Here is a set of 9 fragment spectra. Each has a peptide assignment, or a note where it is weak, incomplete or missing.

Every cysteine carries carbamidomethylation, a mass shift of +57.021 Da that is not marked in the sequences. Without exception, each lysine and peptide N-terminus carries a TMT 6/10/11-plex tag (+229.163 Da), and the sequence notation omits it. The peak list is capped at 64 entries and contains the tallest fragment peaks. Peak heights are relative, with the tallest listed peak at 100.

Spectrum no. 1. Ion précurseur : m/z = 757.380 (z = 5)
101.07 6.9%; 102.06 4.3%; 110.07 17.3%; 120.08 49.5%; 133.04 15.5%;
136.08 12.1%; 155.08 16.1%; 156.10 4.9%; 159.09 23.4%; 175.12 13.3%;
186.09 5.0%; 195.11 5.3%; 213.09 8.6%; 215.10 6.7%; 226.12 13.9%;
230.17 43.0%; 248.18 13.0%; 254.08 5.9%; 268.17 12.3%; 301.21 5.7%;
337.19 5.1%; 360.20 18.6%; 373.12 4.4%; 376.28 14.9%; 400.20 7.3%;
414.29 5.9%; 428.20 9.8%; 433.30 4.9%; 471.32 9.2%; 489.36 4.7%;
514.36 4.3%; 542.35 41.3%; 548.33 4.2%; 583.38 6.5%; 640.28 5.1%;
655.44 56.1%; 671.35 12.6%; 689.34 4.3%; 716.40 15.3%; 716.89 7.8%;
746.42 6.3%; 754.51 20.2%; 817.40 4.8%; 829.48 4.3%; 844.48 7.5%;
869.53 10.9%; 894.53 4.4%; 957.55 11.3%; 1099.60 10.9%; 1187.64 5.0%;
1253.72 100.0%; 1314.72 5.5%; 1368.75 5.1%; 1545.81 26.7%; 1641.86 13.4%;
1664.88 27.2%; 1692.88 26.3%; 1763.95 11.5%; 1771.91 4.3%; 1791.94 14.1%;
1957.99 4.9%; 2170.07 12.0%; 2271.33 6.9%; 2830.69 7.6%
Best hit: ALGALVDSCAPGLCPDWESWDPQKPVDNAR
Match confidence: 0.90
Molecular formula: C160[13C]8H258N42[15N]2O51S2 | Matched intensity: 54% | Neutral mass: 3781.864 Da
Peak assignments:
175.12  y1
360.20  y3
671.35  y6
1253.72  y9
1368.75  y10
1641.86  y12
301.21  b1
414.29  b2
471.32  b3
542.35  b4
655.44  b5
754.51  b6
869.53  b7
1187.64  b10
514.36  a4
226.12  int(APG)
268.17  int(PGL)
373.12  int(CPD)
428.20  int(PGLC)
583.38  int(PQK)
640.28  int(PGLCPD)
894.53  int(PQKPVD)
101.07  Imm-Q
102.06  Imm-E
133.04  Imm-C(cam)
159.09  Imm-W
230.17  cleaved tag

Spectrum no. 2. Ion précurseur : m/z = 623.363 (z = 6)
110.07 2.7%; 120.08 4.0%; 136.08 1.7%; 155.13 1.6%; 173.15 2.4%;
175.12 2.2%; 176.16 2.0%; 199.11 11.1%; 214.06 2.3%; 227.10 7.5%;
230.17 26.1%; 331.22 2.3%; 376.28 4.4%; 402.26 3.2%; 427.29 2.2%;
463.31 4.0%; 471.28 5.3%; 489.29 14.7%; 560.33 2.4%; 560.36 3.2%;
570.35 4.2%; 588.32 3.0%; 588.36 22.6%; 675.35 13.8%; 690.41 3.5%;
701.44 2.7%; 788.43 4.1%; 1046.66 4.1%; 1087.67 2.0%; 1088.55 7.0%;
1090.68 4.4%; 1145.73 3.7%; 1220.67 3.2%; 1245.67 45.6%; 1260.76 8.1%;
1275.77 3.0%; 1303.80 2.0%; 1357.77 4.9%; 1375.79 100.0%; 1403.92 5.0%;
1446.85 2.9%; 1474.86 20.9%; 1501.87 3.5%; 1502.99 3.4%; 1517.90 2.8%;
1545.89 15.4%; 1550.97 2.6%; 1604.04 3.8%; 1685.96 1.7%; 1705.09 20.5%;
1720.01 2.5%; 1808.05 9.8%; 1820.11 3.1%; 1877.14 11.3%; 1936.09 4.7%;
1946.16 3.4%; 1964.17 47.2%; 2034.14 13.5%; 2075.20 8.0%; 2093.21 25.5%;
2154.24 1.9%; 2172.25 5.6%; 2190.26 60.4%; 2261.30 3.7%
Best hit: TASVLSKDDVAPESGDTTVKKPESK
Match confidence: 0.99
Molecular formula: C149[13C]20H285N34[15N]5O53 | Matched intensity: 78% | Neutral mass: 3734.134 Da
Peak assignments:
376.28  y1
463.31  y2
1046.66  y5
1403.92  y6
1502.99  y7
1604.04  y8
1705.09  y9
1820.11  y10
1877.14  y11
1964.17  y12
2093.21  y13
2190.26  y14
2261.30  y15
331.22  b1
402.26  b2
489.29  b3
588.36  b4
701.44  b5
1145.73  b7
1260.76  b8
1375.79  b9
1474.86  b10
1545.89  b11
1946.16  y12-18
2075.20  y13-18
2172.25  y14-18
471.28  b3-18
570.35  b4-18
1357.77  b9-18
560.36  a4
1446.85  a10
1517.90  a11
199.11  int(PE-28)
227.10  int(PE)
560.33  int(SKD)
588.32  int(KDD)
675.35  int(SKDD)
230.17  cleaved tag

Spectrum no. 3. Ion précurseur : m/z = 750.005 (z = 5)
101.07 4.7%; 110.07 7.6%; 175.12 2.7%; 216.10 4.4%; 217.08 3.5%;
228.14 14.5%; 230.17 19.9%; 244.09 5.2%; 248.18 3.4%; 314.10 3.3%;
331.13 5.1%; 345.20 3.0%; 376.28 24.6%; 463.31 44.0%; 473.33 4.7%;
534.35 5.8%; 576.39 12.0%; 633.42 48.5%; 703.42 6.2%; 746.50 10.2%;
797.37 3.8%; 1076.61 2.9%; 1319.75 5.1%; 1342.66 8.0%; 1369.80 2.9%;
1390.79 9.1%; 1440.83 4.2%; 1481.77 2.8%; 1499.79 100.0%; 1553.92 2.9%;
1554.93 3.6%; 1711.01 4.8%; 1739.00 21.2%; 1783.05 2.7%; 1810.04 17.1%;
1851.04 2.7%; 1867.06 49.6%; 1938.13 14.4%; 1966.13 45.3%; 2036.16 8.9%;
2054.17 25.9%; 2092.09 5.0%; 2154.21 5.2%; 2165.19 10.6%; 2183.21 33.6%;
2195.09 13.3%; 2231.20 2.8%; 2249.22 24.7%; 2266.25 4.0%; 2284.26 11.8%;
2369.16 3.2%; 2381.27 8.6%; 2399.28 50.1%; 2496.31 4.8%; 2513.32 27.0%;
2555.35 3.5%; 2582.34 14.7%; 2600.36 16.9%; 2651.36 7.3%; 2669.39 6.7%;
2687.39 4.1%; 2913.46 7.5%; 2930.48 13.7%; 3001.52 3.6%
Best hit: GRPGQTGKEALGQAGVSETDNSSQDALGLSK
Match confidence: 0.90
Molecular formula: C148[13C]12H268N43[15N]3O56 | Matched intensity: 45% | Neutral mass: 3744.989 Da
Peak assignments:
376.28  y1
463.31  y2
576.39  y3
633.42  y4
746.50  y5
1369.80  b9
1440.83  b10
1553.92  b11
1739.00  b13
1810.04  b14
1867.06  b15
1966.13  b16
2165.19  b18-17
2381.27  b20-17
2582.34  b22-17
1711.01  a13
1938.13  a16
228.14  int(AGV)
331.13  int(TDN)
101.07  Imm-Q
230.17  cleaved tag
1554.93  b11 M+1

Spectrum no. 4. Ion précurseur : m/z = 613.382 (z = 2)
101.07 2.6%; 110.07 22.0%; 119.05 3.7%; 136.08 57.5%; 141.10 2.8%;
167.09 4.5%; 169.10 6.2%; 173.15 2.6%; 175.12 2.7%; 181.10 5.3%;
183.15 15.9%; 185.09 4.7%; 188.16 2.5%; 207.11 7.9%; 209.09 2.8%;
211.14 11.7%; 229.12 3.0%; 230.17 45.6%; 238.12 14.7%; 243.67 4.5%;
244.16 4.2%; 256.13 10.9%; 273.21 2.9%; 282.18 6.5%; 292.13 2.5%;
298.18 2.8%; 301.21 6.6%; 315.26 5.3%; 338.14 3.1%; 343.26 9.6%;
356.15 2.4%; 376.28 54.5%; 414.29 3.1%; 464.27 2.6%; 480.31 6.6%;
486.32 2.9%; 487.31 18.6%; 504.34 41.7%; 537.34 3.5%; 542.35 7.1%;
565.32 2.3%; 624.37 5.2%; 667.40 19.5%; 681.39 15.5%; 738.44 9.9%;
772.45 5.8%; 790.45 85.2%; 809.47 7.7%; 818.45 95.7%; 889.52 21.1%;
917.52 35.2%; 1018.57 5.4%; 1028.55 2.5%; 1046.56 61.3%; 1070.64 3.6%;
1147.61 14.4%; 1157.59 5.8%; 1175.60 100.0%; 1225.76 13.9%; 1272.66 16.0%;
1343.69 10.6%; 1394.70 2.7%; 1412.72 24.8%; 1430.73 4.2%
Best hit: AYTLATK
Match confidence: 0.40
Neutral mass: 1224.749 Da
Peak assignments:
376.28  y1
301.21  b1
464.27  b2
565.32  b3
273.21  a1
1225.76  parent
136.08  Imm-Y
230.17  cleaved tag

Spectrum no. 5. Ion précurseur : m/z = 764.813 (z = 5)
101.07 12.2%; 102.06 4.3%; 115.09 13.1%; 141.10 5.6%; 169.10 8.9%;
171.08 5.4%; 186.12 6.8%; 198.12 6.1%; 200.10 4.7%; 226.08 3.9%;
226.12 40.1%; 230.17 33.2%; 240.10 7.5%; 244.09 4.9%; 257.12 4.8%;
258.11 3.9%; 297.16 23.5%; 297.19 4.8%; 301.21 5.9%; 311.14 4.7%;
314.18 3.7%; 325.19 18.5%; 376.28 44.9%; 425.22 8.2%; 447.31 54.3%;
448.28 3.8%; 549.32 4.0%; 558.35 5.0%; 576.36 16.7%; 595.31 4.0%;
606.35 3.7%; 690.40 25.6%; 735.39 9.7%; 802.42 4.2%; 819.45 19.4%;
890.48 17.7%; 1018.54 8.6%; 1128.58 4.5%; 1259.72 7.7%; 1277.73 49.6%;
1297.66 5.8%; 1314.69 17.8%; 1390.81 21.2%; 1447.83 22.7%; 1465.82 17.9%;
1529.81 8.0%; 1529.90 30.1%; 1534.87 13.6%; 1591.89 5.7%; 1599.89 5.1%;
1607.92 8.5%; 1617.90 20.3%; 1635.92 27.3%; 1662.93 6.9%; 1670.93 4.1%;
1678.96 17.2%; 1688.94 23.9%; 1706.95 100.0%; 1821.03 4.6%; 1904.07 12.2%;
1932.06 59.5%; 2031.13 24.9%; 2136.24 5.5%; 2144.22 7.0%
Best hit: AFTGEGQKLGSTAPQVLSTSSPAQQAENEAK
Match confidence: 0.99
Molecular formula: C156[13C]12H274N41[15N]3O56 | Matched intensity: 86% | Neutral mass: 3819.029 Da
Peak assignments:
376.28  y1
447.31  y2
576.36  y3
690.40  y4
819.45  y5
890.48  y6
1018.54  y7
1314.69  y10
301.21  b1
448.28  b2
549.32  b3
606.35  b4
735.39  b5
1277.73  b8
1390.81  b9
1447.83  b10
1534.87  b11
1635.92  b12
1706.95  b13
1932.06  b15
2031.13  b16
2144.22  b17
558.35  y3-18
802.42  y5-17
1128.58  y8-18
1297.66  y10-17
1259.72  b8-18
1617.90  b12-18
1688.94  b13-18
1607.92  a12
1678.96  a13
1904.07  a15
141.10  int(AP-28)
169.10  int(AP)
198.12  int(PQ-28)
200.10  int(AQ)
226.08  int(EN-18)
226.12  int(PQ)
244.09  int(EN)
257.12  int(QQ)
297.16  int(APQ)
325.19  int(PQV)
425.22  int(PAQQ)
101.07  Imm-Q
102.06  Imm-E
230.17  cleaved tag

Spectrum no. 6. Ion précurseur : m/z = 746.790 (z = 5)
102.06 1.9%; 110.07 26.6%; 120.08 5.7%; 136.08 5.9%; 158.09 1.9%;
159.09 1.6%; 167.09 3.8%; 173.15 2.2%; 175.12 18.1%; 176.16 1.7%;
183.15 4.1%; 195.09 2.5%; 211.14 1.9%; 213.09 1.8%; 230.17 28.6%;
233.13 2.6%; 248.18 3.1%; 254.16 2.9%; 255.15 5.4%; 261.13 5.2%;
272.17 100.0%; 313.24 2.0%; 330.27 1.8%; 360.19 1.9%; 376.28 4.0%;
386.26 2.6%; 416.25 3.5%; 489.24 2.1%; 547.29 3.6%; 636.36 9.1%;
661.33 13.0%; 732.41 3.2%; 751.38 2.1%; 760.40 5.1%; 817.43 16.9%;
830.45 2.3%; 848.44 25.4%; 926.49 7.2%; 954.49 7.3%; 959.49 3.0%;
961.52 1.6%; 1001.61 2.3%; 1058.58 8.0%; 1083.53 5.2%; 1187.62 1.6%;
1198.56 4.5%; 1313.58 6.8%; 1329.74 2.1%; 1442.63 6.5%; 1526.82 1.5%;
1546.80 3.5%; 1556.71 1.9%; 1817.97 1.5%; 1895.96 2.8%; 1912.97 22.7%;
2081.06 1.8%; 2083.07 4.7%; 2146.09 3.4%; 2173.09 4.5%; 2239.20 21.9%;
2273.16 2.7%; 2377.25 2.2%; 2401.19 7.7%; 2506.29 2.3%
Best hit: WMNVGHEDDELKPYVEPLPDYKDPR
Match confidence: 0.99
Molecular formula: C161[13C]12H260N37[15N]3O49S | Matched intensity: 81% | Neutral mass: 3728.914 Da
Peak assignments:
175.12  y1
272.17  y2
1329.74  y9
1817.97  y13
416.25  b1
547.29  b2
661.33  b3
760.40  b4
817.43  b5
954.49  b6
1083.53  b7
1198.56  b8
1313.58  b9
1442.63  b10
1912.97  b12
2173.09  b14
2401.19  b16
158.09  y1-17
254.16  y2-18
255.15  y2-17
732.41  a4
926.49  a6
167.09  int(GH-28)
183.15  int(PL-28)
195.09  int(GH)
211.14  int(PL)
213.09  int(PD)
233.13  int(PY-28)
261.13  int(PY)
360.19  int(PYV)
489.24  int(PYVE)
636.36  int(DYK)
751.38  int(DYKD)
848.44  int(PDYKD)
102.06  Imm-E
110.07  Imm-H
136.08  Imm-Y
159.09  Imm-W
230.17  cleaved tag

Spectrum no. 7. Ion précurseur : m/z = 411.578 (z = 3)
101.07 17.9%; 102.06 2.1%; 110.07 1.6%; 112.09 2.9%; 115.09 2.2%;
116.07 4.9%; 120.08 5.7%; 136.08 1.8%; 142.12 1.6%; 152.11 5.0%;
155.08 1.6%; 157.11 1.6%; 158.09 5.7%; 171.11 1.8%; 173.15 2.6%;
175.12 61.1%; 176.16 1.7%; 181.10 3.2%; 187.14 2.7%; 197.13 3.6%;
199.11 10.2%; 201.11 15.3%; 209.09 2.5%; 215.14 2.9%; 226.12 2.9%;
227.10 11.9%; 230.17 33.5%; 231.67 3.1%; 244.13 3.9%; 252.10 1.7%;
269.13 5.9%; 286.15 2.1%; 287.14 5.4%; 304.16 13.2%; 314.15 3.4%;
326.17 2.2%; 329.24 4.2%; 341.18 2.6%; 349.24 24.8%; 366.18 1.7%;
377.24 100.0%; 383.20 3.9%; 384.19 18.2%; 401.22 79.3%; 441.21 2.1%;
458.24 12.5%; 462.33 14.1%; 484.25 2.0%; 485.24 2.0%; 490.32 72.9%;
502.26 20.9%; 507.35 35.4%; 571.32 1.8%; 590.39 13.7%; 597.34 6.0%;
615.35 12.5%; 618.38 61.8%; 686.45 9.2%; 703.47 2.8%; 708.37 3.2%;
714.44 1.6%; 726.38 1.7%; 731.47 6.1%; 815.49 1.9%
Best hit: FLQLTPER
Match confidence: 0.99
Molecular formula: C54[13C]4H94N13[15N]O15 | Matched intensity: 85% | Neutral mass: 1231.712 Da
Peak assignments:
175.12  y1
304.16  y2
401.22  y3
201.11  y3^2
502.26  y4
615.35  y5
377.24  b1
490.32  b2
618.38  b3
731.47  b4
157.11  y1-18
158.09  y1-17
286.15  y2-18
287.14  y2-17
383.20  y3-18
384.19  y3-17
484.25  y4-18
485.24  y4-17
597.34  y5-18
726.38  y6-17
714.44  b4-17
815.49  b5-17
349.24  a1
462.33  a2
590.39  a3
703.47  a4
171.11  int(TP-28)
181.10  int(TP-18)
187.14  int(LT-28)
197.13  int(LT-18)
199.11  int(TP)
209.09  int(PE-18)
215.14  int(LT)
227.10  int(PE)
101.07  Imm-Q
102.06  Imm-E
112.09  Imm-R-17
120.08  Imm-F
230.17  cleaved tag

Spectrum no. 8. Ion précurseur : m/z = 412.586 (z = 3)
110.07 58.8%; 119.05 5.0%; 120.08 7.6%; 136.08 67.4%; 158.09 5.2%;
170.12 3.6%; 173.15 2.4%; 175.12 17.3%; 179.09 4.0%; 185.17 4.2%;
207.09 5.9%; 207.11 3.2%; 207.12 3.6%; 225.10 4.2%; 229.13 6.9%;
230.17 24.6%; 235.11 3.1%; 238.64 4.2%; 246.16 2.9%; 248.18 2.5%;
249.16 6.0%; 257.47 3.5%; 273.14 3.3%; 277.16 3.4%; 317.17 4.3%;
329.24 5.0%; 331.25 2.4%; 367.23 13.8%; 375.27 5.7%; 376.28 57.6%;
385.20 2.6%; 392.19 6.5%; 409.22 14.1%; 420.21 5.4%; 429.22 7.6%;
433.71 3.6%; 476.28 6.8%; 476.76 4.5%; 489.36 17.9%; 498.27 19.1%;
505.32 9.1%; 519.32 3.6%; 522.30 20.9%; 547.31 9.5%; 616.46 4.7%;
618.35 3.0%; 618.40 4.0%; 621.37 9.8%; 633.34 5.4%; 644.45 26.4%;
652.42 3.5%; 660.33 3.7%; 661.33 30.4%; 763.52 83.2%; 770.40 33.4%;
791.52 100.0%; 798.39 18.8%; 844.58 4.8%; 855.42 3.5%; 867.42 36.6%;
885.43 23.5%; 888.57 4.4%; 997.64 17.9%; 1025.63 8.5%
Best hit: VM[Oxidation]AAIEK
Match confidence: 0.90
Molecular formula: C49[13C]8H100N10[15N]2O15S | Matched intensity: 14% | Neutral mass: 1234.736 Da
Peak assignments:
376.28  y1
505.32  y2
618.40  y3
329.24  b1
476.28  b2
547.31  b3
618.35  b4
519.32  a3
230.17  cleaved tag

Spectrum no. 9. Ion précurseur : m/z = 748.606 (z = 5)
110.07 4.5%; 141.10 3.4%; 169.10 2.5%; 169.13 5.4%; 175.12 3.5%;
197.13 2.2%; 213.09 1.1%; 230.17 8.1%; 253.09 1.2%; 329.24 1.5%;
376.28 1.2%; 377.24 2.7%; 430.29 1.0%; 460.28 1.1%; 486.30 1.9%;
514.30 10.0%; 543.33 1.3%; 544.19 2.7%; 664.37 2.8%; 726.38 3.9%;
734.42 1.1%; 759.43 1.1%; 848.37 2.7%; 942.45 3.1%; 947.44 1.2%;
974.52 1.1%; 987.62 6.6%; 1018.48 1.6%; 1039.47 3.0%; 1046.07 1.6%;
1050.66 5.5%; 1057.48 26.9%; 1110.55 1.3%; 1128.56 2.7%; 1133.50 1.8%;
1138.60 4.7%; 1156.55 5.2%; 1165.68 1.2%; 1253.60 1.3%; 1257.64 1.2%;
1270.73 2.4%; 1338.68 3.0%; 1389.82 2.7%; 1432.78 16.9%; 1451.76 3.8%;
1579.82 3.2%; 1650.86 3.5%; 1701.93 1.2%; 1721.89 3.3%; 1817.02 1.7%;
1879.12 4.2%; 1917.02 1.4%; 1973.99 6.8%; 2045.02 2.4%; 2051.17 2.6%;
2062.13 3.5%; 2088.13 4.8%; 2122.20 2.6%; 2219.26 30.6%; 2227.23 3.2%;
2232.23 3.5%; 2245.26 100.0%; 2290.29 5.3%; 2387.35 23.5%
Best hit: FHPDTDDVPVPAPAGDQKEVDTSEKK
Match confidence: 0.99
Molecular formula: C154[13C]16H268N36[15N]4O53 | Matched intensity: 41% | Neutral mass: 3737.994 Da
Peak assignments:
376.28  y1
1050.66  y5
1165.68  y6
1879.12  y10
2051.17  y12
2122.20  y13
2219.26  y14
2290.29  y15
2387.35  y16
377.24  b1
514.30  b2
726.38  b4
942.45  b6
1057.48  b7
1156.55  b8
1253.60  b9
1039.47  b7-18
486.30  a2
1128.56  a8
544.19  int(PDTDD)
110.07  Imm-H
230.17  cleaved tag

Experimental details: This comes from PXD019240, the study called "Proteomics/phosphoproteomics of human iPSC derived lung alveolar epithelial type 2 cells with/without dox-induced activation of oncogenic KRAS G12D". Taxon: Homo sapiens. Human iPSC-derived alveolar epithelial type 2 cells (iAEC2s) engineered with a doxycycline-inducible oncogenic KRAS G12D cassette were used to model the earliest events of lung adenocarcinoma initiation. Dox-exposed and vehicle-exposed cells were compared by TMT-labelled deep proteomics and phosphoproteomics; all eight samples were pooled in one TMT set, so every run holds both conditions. The peptides come from proteins digested with trypsin. Source instrument: Q Exactive HF-X. The peak lists were processed by MaxQuant, which moves fragments of known charge to their 1+ m/z.